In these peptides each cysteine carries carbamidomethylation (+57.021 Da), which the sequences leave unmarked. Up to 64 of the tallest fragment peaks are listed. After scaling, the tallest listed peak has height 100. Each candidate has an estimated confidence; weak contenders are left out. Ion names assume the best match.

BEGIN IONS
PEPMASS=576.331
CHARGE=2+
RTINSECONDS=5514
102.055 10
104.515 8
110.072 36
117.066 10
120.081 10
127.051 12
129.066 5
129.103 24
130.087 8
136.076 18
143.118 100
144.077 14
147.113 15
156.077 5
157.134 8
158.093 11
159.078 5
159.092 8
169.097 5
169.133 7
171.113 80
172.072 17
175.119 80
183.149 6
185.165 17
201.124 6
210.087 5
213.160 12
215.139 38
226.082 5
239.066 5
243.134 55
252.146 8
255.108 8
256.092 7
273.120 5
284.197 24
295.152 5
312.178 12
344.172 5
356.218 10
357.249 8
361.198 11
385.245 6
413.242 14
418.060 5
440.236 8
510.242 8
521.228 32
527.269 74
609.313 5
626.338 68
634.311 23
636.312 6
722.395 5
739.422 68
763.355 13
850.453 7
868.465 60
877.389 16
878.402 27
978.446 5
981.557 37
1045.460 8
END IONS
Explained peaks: a2 at 143.118; b2 at 171.113; y1 at 175.119; y4 at 527.269; y6 at 739.422; y5 at 626.338; y7 at 868.465; int. LE at 243.134; int. LE-CO at 215.139; y8 at 981.557; imm H at 110.072; b3 at 284.197; int. VL-CO at 185.165; b4 at 413.242; y2 at 312.178; int. VL at 213.160; y1-NH3 at 158.093; imm E at 102.055; int. LEL at 356.218; y3 at 440.236; y4-NH3 at 510.242; y7-H2O at 850.453; a4 at 385.245; y2-NH3 at 295.152; y6-NH3 at 722.395; y5-NH3 at 609.313
Call: AVLELVSQHR, firm, 99%
Molecular formula: C50H86N16O15; Monoisotopic mass: 1150.6459 Da; Explained intensity: 69%; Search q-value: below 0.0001; Protein: S-formylglutathione hydrolase (fghA, A0ABR4RK75); Species: Bordetella bronchiseptica; Precursor neutral mass: 1150.647 Da
Looks chimeric with: NGTNELCWR, 2+, precursor 575.26. Ions: b2 at 172.072; b3 at 273.120; y2 at 361.198; y3 at 521.228; y4 at 634.311; y5 at 763.355; y7 at 978.446

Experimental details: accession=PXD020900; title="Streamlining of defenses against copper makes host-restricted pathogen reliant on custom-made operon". Biological source: Bordetella bronchiseptica. Sample conditions: material: cells; medium: Stainer-Scholte medium. The proteins were cleaved with trypsin. Recorded on Q Exactive.